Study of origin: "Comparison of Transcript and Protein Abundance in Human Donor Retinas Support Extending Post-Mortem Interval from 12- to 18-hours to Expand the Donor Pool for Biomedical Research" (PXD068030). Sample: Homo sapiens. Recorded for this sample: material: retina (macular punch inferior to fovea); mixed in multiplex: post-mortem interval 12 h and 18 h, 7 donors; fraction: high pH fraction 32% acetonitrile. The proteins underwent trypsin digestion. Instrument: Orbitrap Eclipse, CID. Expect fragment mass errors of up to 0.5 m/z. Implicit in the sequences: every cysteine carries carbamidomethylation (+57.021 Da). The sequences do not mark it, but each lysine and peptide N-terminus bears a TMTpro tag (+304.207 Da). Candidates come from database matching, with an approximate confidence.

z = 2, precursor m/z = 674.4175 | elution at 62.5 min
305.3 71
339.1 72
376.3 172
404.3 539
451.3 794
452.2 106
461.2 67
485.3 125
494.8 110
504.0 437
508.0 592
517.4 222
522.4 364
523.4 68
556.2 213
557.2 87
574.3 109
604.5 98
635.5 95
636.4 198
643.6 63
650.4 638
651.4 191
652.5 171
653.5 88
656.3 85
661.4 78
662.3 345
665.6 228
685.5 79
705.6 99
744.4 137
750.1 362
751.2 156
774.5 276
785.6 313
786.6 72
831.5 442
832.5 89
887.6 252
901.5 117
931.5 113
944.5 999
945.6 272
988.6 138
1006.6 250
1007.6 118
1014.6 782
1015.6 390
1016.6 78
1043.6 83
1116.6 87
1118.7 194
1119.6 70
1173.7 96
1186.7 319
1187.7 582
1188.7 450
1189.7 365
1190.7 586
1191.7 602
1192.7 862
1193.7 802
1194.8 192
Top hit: VISGILTQGR (confident)
Share of listed intensity explained: 25%
Backbone bonds with an ion: 9 of 9
Source protein: Retinoschisin (RS1, O15537)
Location: 132-141
Precursor neutral mass: 1346.820 Da
Fragment annotation: {"a1": 376.3, "b1": 404.3, "y4": 461.2, "b2": 517.4, "y5": 574.3, "b3": 604.5, "b4-18": 643.6, "b4": 661.4, "p-18^2": 665.6, "y7": 744.4, "b5": 774.5, "y8": 831.5, "y8 isotope": 832.5, "b6": 887.6, "y9": 944.5, "y9 isotope": 945.6, "b7": 988.6, "b8": 1116.6, "b9": 1173.7}